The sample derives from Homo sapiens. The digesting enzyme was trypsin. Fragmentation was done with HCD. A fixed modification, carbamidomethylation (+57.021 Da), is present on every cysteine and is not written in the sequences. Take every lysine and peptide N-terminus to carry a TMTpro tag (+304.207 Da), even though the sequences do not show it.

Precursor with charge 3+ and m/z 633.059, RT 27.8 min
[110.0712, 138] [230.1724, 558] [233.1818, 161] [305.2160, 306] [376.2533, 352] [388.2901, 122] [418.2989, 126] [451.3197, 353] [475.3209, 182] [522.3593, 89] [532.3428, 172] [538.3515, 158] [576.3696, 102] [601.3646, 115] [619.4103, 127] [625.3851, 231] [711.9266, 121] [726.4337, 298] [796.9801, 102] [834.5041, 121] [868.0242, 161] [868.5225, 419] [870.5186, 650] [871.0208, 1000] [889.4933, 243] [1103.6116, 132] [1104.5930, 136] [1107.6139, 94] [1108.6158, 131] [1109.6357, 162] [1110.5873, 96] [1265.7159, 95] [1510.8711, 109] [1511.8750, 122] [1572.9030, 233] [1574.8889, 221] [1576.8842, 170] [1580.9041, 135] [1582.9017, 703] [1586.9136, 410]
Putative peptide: AVTKYTSSK
ID confidence: secure
Mods: only the fixed ones | Theoretical neutral mass: 1896.1502 Da | Explained intensity: 25% | Cleavages seen: 8 of 8 | Neutral mass: 1896.155 Da
Labelled peaks:
[110.0712, 138][unassigned] [230.1724, 558][unassigned] [233.1818, 161][unassigned] [305.2160, 306][tag ion] [376.2533, 352][b1+] [388.2901, 122][unassigned] [418.2989, 126][unassigned] [451.3197, 353][y1+] [475.3209, 182][b2+] [522.3593, 89][unassigned] [532.3428, 172][unassigned] [538.3515, 158][y2+] [576.3696, 102][b3+] [601.3646, 115][unassigned] [619.4103, 127][unassigned] [625.3851, 231][y3+] [711.9266, 121][y7++] [726.4337, 298][y4+] [796.9801, 102][unassigned] [834.5041, 121][unassigned] [868.0242, 161][unassigned] [868.5225, 419][unassigned] [870.5186, 650][unassigned] [871.0208, 1000][unassigned] [889.4933, 243][y5+] [1103.6116, 132][unassigned] [1104.5930, 136][unassigned] [1107.6139, 94][unassigned] [1108.6158, 131][unassigned] [1109.6357, 162][unassigned] [1110.5873, 96][unassigned] [1265.7159, 95][unassigned] [1510.8711, 109][unassigned] [1511.8750, 122][unassigned] [1572.9030, 233][unassigned] [1574.8889, 221][unassigned] [1576.8842, 170][unassigned] [1580.9041, 135][unassigned] [1582.9017, 703][unassigned] [1586.9136, 410][unassigned]